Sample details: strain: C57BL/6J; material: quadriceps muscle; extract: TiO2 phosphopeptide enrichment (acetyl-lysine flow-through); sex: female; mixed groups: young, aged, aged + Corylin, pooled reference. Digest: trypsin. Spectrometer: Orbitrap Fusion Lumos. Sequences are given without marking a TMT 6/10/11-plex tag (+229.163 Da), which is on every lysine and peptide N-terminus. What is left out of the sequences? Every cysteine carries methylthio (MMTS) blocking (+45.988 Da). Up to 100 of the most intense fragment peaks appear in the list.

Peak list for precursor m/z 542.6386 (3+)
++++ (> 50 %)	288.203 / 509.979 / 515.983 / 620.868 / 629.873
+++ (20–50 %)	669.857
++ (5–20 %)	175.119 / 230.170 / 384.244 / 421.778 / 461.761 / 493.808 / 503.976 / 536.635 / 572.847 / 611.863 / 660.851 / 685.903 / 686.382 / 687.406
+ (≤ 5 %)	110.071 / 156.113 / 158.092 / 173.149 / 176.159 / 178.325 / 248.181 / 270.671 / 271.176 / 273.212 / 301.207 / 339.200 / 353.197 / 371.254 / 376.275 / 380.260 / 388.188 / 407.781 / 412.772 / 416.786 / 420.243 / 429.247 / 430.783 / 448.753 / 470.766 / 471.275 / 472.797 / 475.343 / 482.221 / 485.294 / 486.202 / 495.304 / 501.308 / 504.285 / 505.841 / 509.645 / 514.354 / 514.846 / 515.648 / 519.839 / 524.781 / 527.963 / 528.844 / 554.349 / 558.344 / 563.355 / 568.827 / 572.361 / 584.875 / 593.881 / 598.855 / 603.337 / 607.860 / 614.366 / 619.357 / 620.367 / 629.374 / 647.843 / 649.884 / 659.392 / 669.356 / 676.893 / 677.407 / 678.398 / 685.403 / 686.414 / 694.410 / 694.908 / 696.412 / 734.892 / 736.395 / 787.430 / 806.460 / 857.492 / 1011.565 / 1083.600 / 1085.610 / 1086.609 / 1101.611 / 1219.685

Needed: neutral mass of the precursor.
By the relation M = (m/z − 1.00728) × 3, M is 1624.894 Da.

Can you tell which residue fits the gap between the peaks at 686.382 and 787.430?
With a residue mass of 101.048, threonine (T) matches the gap of 101.048.

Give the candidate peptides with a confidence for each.
1) AT[+79.9663]KTPVSDLR (confident)

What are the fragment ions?
158.092 [y1-NH3] | 175.119 [y1] | 230.170 [whole tag] | 271.176 [y2-NH3] | 273.212 [a1] | 288.203 [y2] | 301.207 [b1] | 371.254 [b3-H3PO4++] | 384.244 [b2-H3PO4] | 420.243 [b3++] | 421.778 [b4-H3PO4++] | 461.761 [b4-H2O++] | 470.766 [b4++] | 482.221 [b2] | 509.979 [parent-H3PO4+++] | 519.839 [b6-H3PO4++] | 536.635 [parent-H2O+++] | 563.355 [b7-H3PO4++] | 568.827 [b6++] | 572.847 [y8++] | 603.337 [b7-H2O++] | 614.366 [y9-H3PO4++] | 620.868 [b8-H3PO4++] | 660.851 [b8-H2O++] | 669.356 [y6-NH3] | 669.857 [b8++] | 677.407 [b9-H3PO4++] | 686.382 [y6] | 787.430 [y7]

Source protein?
Titin (Ttn, A2ASS6), residues 22410 to 22419.

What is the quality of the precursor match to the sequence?
That is an error of -1.0 ppm, since the calculated m/z is 542.6391.